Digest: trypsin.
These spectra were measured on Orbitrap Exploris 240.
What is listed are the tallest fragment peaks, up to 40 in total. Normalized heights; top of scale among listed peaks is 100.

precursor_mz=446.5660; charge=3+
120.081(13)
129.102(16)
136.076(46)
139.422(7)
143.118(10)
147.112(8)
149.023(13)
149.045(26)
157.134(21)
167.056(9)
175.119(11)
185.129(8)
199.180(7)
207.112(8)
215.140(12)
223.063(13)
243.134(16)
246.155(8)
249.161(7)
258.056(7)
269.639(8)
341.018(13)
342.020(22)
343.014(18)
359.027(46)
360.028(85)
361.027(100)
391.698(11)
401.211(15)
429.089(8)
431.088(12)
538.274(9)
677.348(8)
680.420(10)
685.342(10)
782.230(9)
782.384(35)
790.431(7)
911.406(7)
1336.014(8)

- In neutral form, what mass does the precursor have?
  That works out to 1336.676 Da: (m/z − 1.00728) × 3.

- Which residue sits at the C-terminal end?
  It is arginine (R).

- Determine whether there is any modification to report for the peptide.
  No reportable modification.

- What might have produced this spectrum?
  {"IEALEPFHPER": "99%"}

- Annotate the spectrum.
  120.08 = F immonium; 175.12 = y1; 215.14 = a2; 243.13 = b2; 269.64 = y4²⁺; 391.70 = y6²⁺; 401.21 = y3; 538.27 = y4; 685.34 = y5; 782.38 = y6

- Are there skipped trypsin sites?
  No missed cleavages.

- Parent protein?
  Signal recognition particle protein (ffh, Q5ZYH2, Legionella pneumophila), residues 279 to 289.

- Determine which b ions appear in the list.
  b2.